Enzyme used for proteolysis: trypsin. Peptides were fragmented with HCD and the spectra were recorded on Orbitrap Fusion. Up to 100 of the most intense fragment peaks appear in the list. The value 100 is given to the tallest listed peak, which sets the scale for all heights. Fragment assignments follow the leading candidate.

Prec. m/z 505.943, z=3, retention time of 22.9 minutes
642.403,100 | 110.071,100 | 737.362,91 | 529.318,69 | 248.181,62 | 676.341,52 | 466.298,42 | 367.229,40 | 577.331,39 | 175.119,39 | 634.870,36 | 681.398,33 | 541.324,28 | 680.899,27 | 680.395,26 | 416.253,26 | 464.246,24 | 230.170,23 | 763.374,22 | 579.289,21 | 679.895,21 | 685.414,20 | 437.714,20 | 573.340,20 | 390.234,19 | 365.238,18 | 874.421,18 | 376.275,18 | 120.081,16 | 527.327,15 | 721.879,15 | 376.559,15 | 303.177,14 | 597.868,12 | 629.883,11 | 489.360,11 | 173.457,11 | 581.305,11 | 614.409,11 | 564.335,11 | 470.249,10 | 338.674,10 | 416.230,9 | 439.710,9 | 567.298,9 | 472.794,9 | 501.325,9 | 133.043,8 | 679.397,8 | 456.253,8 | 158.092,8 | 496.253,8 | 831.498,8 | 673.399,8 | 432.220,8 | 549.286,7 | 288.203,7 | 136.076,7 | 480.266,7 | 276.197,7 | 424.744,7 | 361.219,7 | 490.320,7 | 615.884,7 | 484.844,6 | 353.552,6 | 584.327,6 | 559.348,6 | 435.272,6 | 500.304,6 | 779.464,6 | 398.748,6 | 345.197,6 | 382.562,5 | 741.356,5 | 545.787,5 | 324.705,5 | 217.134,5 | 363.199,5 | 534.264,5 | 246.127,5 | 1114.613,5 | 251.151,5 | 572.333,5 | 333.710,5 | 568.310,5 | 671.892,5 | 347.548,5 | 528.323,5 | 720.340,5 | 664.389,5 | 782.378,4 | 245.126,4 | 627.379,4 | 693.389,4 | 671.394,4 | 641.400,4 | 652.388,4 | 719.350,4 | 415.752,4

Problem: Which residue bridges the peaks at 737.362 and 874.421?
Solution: That is a gap of 137.059, so it matches histidine (H) (residue mass 137.059).

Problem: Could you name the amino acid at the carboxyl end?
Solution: Arginine (R).

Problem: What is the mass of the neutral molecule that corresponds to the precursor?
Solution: The neutral mass is 1514.807 Da, from (m/z − 1.00728) × 3.

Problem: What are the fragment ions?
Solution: immonium H at 110.071 | immonium C(cam) at 133.043 | y1-NH3 at 158.092 | y1 at 175.119 | cleaved tag at 230.170 | y2-NH3 at 245.126 | b1 at 345.197 | y3 at 363.199 | b5++ at 390.234 | b2 at 416.230 | int(ALLH) at 435.272 | y7++ at 437.714 | y4 at 464.246 | b6++ at 470.249 | a3 at 501.325 | b3 at 529.318 | b8-H2O++ at 568.310 | y5 at 577.331 | a4 at 614.409 | b4 at 642.403 | y6-H2O at 719.350 | y6-NH3 at 720.340 | y6 at 737.362 | b5 at 779.464 | y7 at 874.421

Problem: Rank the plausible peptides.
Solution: (+229.16)-DALLHC(+57.02)LTTSR (confidence 99%)

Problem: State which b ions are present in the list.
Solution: b1, b2, b3, b4, b5 and b6.

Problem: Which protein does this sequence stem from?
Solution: Long-chain fatty acid transport protein 4 (SLC27A4, Q6P1M0), residues 163 to 173.

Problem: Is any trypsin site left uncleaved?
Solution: None present.